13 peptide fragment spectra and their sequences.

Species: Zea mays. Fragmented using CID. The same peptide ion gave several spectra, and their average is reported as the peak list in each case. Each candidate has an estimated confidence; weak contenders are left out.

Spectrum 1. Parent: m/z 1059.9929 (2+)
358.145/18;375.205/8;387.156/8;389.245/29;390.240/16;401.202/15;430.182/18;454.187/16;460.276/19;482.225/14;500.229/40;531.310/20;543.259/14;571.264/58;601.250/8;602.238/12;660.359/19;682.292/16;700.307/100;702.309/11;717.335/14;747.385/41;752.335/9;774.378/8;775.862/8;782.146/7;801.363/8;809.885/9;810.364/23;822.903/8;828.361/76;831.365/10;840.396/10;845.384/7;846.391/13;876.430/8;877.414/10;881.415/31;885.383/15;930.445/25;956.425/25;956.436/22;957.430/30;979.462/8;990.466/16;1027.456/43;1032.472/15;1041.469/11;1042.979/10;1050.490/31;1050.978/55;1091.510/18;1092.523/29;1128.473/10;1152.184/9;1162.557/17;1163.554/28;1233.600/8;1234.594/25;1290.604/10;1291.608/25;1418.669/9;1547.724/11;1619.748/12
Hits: {"EEVAAAEQGAATN(deam)ESEAATLR": "almost certain"}
Bonds covered: 15 of 20
Identified fragments: 389.245 y3 | 460.276 y4 | 531.310 y5 | 660.359 y6 | 747.385 y7 | 876.430 y8 | 1092.523 y10 | 1163.554 y11 | 1234.594 y12 | 1291.608 y13 | 1619.748 y16 | 810.364 y16^2 | 881.415 y18^2 | 358.145 b3 | 500.229 b5 | 571.264 b6 | 700.307 b7 | 828.361 b8 | 885.383 b9 | 956.436 b10 | 1027.456 b11 | 1128.473 b12 | 801.363 y16-H2O^2 | 482.225 b5-H2O | 682.292 b7-H2O | 1050.978 parent-H2O^2

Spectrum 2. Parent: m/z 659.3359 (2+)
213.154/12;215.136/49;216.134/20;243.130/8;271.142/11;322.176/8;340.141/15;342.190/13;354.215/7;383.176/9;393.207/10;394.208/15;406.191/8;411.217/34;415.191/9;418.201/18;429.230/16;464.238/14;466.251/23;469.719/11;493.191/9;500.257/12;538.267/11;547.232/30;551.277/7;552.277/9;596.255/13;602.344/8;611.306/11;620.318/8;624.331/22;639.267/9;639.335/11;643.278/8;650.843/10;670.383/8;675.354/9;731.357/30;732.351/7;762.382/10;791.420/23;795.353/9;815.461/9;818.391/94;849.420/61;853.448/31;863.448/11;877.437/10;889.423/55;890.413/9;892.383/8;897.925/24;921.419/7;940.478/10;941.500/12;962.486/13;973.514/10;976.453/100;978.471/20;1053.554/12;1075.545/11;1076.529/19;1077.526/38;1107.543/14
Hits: {"ELVSASALENER": "almost certain"}
Bonds covered: 7 of 11
Identified fragments: 418.201 y3 | 547.232 y4 | 731.357 y6 | 818.391 y7 | 889.423 y8 | 976.453 y9 | 1075.545 y10 | 538.267 y10^2 | 243.130 b2 | 342.190 b3 | 429.230 b4 | 500.257 b5 | 643.278 y5-NH3 | 411.217 b4-H2O | 215.136 a2 | 213.154 int. LV | 732.351 y6 M+1 | 890.413 y8 M+1

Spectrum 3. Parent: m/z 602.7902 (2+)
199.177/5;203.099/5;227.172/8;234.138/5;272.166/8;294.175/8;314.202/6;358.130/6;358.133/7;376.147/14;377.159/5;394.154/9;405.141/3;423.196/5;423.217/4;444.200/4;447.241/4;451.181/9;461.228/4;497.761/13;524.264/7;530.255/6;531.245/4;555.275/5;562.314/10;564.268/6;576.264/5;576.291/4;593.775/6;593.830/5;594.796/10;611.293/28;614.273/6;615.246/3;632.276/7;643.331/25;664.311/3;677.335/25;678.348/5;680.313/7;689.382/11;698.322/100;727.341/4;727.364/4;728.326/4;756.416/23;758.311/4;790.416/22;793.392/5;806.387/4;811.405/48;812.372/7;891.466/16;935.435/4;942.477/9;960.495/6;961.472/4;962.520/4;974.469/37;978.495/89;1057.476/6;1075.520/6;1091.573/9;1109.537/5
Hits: {"ETYLSSTEFK": "almost certain"}
Bonds covered: 8 of 9
Identified fragments: 294.175 y2 | 423.217 y3 | 524.264 y4 | 611.293 y5 | 698.322 y6 | 811.405 y7 | 974.469 y8 | 1075.520 y9 | 394.154 b3 | 680.313 y6-H2O | 793.392 y7-H2O | 376.147 b3-H2O | 576.264 b5-H2O | 203.099 a2 | 593.775 parent-H2O^2

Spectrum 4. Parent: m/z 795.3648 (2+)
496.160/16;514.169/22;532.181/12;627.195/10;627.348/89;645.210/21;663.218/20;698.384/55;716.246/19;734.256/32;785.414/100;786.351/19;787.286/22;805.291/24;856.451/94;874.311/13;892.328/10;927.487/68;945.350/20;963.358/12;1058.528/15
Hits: {"EEEGSMAASAPAAAAAR": "highly likely"}
Bonds covered: 6 of 16
Identified fragments: 627.348 y7 | 698.384 y8 | 785.414 y9 | 856.451 y10 | 927.487 y11 | 1058.528 y12 | 532.181 b5 | 663.218 b6 | 734.256 b7 | 805.291 b8 | 892.328 b9 | 963.358 b10 | 514.169 b5-H2O | 645.210 b6-H2O | 716.246 b7-H2O | 787.286 b8-H2O | 874.311 b9-H2O | 945.350 b10-H2O | 786.351 parent-H2O^2

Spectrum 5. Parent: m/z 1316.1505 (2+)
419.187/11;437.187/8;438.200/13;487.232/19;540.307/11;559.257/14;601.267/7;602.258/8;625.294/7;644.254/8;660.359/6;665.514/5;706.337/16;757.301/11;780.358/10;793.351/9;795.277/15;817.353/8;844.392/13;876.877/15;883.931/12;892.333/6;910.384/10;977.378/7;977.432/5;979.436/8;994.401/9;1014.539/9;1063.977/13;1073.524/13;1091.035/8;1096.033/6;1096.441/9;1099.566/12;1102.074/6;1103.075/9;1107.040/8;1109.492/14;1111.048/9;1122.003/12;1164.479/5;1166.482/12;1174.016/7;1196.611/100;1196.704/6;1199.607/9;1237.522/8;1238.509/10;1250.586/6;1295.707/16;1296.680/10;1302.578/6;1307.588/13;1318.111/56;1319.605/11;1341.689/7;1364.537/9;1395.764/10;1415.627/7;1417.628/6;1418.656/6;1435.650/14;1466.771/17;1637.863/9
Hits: {"EEWFSDTVTAAVVPPNIDSAEVVR": "highly likely"}
Bonds covered: 6 of 23
Identified fragments: 660.359 y6 | 1099.566 y10 | 1196.611 y11 | 1637.863 y16 | 994.401 b8 | 1166.482 b10 | 1237.522 b11 | 1435.650 b13 | 1238.509 b11 M+1

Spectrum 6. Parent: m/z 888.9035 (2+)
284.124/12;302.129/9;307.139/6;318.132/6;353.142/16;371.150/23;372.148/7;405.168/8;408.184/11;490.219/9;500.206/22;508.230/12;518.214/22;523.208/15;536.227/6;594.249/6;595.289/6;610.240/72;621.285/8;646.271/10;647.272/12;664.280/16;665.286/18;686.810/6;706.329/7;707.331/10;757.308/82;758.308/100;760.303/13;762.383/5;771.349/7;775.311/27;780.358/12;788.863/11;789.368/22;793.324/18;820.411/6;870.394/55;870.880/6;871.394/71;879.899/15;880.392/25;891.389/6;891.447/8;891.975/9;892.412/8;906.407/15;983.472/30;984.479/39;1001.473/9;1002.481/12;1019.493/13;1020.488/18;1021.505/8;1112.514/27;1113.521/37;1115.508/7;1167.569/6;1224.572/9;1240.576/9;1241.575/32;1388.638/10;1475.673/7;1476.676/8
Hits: {"EATSFQ(deam)ELLFSDTC(cam)K": "almost certain"}
Bonds covered: 12 of 14
Identified fragments: 307.139 y2 | 408.184 y3 | 523.208 y4 | 610.240 y5 | 757.308 y6 | 870.394 y7 | 983.472 y8 | 1112.514 y9 | 1241.575 y10 | 621.285 y10^2 | 1388.638 y11 | 1475.673 y12 | 788.863 y13^2 | 302.129 b3 | 536.227 b5 | 665.286 b6 | 1020.488 b9 | 1167.569 b10 | 1224.572 y10-NH3 | 780.358 y13-NH3^2 | 284.124 b3-H2O | 371.150 b4-H2O | 518.214 b5-H2O | 647.272 b6-H2O | 1002.481 b9-H2O | 508.230 a5 | 879.899 parent-H2O^2 | 880.392 parent-NH3^2 | 372.148 b4-H2O M+1 | 1021.505 b9 M+1 | 1476.676 y12 M+1

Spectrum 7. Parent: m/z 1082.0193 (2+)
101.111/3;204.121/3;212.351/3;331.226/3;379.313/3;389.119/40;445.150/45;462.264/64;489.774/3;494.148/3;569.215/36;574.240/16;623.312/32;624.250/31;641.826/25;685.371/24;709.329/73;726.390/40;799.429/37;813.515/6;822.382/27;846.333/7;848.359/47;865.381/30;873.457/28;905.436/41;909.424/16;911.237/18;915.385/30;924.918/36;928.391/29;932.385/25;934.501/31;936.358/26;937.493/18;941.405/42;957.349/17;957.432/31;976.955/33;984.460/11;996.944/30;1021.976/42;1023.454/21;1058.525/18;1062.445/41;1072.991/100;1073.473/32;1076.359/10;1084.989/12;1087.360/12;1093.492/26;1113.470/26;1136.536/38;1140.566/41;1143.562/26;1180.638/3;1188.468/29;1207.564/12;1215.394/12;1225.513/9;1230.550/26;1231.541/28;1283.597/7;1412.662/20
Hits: {"GLLHSDQELFNSGSTDSTVR": "highly likely"}
Bonds covered: 8 of 19
Identified fragments: 462.264 y4 | 822.382 y8 | 909.424 y9 | 1023.454 y10 | 1283.597 y12 | 1412.662 y13 | 996.944 y18^2 | 623.312 b6 | 1140.566 b10 | 1072.991 parent-H2O^2 | 1073.473 parent-NH3^2

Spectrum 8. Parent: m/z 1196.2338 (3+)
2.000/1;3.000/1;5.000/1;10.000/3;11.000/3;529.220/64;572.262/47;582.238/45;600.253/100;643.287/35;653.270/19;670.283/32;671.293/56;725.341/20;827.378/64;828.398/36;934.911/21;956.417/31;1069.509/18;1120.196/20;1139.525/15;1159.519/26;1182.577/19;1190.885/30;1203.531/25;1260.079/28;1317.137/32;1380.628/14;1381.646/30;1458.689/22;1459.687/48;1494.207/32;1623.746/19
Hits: {"GGDLGEAAGVELLETMGEGHVFFLFKPDC(cam)YEAK": "highly likely"}
Bonds covered: 8 of 32
Identified fragments: 670.283 y5 | 1380.628 y23^2 | 1458.689 y25^2 | 1494.207 y26^2 | 529.220 b6 | 600.253 b7 | 671.293 b8 | 827.378 b10 | 956.417 b11 | 1069.509 b12 | 1182.577 b13 | 1139.525 y9-H2O | 582.238 b7-H2O | 653.270 b8-H2O | 572.262 a7

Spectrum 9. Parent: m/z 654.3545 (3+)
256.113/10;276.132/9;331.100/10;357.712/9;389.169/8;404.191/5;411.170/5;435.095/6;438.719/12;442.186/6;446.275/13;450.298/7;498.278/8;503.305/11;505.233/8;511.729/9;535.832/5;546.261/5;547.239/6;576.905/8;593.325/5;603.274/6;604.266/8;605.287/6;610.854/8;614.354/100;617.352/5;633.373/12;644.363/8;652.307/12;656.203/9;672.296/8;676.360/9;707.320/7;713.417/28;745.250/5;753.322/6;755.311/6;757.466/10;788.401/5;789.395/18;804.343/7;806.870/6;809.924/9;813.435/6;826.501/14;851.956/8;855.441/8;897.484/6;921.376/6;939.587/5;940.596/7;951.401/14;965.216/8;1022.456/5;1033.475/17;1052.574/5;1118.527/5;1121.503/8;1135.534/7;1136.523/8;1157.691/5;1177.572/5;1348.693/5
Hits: {"GGFSPEGATFALLVPALASR": "highly likely"}
Bonds covered: 7 of 19
Identified fragments: 446.275 y4 | 614.354 y6 | 713.417 y7 | 826.501 y8 | 939.587 y9 | 1157.691 y11 | 804.343 b9 | 951.401 b10 | 1022.456 b11 | 1135.534 b12 | 603.274 int. PEGATF | 1136.523 b12 M+1

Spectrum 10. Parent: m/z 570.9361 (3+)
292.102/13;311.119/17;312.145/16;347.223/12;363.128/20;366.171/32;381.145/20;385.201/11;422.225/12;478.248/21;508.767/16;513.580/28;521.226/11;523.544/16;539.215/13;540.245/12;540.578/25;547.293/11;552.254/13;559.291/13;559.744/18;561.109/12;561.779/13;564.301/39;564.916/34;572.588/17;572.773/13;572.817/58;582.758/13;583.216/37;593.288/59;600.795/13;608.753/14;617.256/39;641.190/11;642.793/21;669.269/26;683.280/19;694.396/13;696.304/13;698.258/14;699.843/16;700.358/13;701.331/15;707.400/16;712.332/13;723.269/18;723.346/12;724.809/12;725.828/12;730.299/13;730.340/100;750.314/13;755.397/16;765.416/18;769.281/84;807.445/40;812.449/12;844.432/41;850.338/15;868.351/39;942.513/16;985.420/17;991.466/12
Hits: {"GDHAMADAVLHDMLSK": "almost certain"}
Bonds covered: 11 of 15
Identified fragments: 347.223 y3 | 478.248 y4 | 593.288 y5 | 730.340 y6 | 422.225 y7^2 | 942.513 y8 | 701.331 y13^2 | 513.580 y14^3 | 381.145 b4 | 583.216 b6 | 698.258 b7 | 769.281 b8 | 868.351 b9 | 559.744 b11^2 | 617.256 b12^2 | 712.332 y6-H2O | 292.102 b3-H2O | 363.128 b4-H2O | 850.338 b9-H2O | 730.299 b14-H2O^2 | 564.916 parent-H2O^3 | 366.171 int. LHD

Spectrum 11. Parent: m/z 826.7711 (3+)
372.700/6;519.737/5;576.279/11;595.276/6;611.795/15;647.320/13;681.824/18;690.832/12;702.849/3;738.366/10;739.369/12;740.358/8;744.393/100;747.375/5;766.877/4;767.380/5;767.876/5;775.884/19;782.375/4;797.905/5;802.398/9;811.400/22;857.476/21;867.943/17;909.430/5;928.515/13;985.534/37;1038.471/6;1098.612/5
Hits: {"GGETHLSVQELAASLGALPPEFVR": "highly likely"}
Bonds covered: 11 of 23
Identified fragments: 744.393 y6 | 372.700 y6^2 | 857.476 y7 | 928.515 y8 | 985.534 y9 | 1098.612 y10 | 595.276 b6 | 909.430 b9 | 1038.471 b10 | 519.737 b10^2 | 576.279 b11^2 | 611.795 b12^2 | 647.320 b13^2 | 690.832 b14^2 | 747.375 b15^2 | 775.884 b16^2 | 811.400 b17^2 | 867.943 b18^2 | 681.824 b14-H2O^2 | 738.366 b15-H2O^2 | 766.877 b16-H2O^2 | 767.380 b16-NH3^2 | 802.398 b17-H2O^2 | 767.876 b16-NH3^2 M+1

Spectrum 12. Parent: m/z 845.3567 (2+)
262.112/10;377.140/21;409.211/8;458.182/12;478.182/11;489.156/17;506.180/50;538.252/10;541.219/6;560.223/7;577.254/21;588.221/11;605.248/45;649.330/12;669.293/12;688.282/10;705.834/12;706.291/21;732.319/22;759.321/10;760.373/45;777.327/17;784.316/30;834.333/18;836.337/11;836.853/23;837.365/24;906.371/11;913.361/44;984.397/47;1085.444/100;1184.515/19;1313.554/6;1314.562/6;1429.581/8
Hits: {"FNDEVTAEDMEAYR": "almost certain"}
Bonds covered: 10 of 13
Identified fragments: 409.211 y3 | 538.252 y4 | 669.293 y5 | 784.316 y6 | 913.361 y7 | 984.397 y8 | 1085.444 y9 | 1184.515 y10 | 1313.554 y11 | 262.112 b2 | 377.140 b3 | 506.180 b4 | 605.248 b5 | 706.291 b6 | 777.327 b7 | 906.371 b8 | 489.156 b4-NH3 | 588.221 b5-NH3 | 688.282 b6-H2O | 759.321 b7-H2O | 478.182 a4 | 577.254 a5 | 836.337 parent-H2O^2 | 458.182 int. NDEV | 1314.562 y11 M+1

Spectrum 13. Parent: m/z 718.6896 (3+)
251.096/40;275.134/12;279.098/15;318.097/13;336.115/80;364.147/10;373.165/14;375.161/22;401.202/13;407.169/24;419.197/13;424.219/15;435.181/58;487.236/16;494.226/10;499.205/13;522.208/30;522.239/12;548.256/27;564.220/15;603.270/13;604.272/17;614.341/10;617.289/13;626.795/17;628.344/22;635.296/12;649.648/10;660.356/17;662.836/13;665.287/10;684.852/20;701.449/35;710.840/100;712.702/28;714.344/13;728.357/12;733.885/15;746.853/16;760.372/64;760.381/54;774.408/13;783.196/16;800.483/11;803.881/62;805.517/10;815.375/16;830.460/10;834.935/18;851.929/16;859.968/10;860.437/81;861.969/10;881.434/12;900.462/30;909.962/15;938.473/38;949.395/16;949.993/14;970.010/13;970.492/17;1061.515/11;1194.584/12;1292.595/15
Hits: {"DYGVISVPEFFHWSLTEK": "highly likely"}
Bonds covered: 8 of 17
Identified fragments: 900.462 y7 | 1194.584 y9 | 710.840 y11^2 | 760.381 y12^2 | 803.881 y13^2 | 860.437 y14^2 | 909.962 y15^2 | 938.473 y16^2 | 279.098 b2 | 336.115 b3 | 435.181 b4 | 548.256 b5 | 635.296 b6 | 851.929 y14-NH3^2 | 318.097 b3-H2O | 617.289 b6-H2O | 251.096 a2